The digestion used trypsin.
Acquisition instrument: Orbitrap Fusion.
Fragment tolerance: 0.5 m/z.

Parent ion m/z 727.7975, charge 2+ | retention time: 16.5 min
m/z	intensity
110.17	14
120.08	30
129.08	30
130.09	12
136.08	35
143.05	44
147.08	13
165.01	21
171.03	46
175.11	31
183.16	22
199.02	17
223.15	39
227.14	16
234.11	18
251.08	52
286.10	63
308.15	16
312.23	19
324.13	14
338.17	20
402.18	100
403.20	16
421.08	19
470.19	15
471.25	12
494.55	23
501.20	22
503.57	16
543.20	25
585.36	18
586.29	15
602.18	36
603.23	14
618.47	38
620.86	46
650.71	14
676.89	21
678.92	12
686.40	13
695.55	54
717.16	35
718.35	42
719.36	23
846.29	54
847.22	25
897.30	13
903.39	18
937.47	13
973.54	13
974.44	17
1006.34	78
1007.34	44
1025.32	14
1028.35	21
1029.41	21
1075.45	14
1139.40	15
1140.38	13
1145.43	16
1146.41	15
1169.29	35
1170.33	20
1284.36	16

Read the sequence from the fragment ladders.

The uncharged mass of the precursor at m/z 727.7975 (2+) is 1453.580 Da.

y series, C-terminal residue first, counted from water plus a proton (19.018):
y1 175.11: +156.09 = R
y2 338.17: +163.06 = Y
y3 501.20: +163.03 = Y
y4 602.18: +100.98 = T
y5 717.16: +114.98 = D
y6 846.29: +129.13 = E
y7 1006.34: +160.05 = C(+57.02)
y8 1169.29: +162.95 = Y
y9 1284.36: +115.07 = D
MH+ exceeds the last y ion by 170.23, corresponding to a gap that could be A + V, or G + L/I

Start at 1.007 (a proton) and follow the b series from the N-terminus:
b2 171.03: +170.02 = a gap that could be A + V, or G + L/I
b3 286.10: +115.07 = D

That gives [170.02 Da]DYC[Carbamidomethyl]EDTYYR; these steps do not settle the rest.

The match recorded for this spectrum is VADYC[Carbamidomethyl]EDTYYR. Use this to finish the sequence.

Gap 170.02 -> VA (170.106)
Calculated mass 1453.582 Da; observed 1453.580 Da.

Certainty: secure
Labelled peaks: Y immonium at 136.08; a2 at 143.05; b2 at 171.03; y1 at 175.11; b3 at 286.10; y2 at 338.17; a4 at 421.08; y3 at 501.20; y7++ at 503.57; y8++ at 585.36; y4 at 602.18; y4 iso1 at 603.23; y5 at 717.16; parent-H2O++ at 718.35; y6 at 846.29; y6 iso1 at 847.22; y7 at 1006.34; y7 iso1 at 1007.34; y8 at 1169.29; y8 iso1 at 1170.33; y9 at 1284.36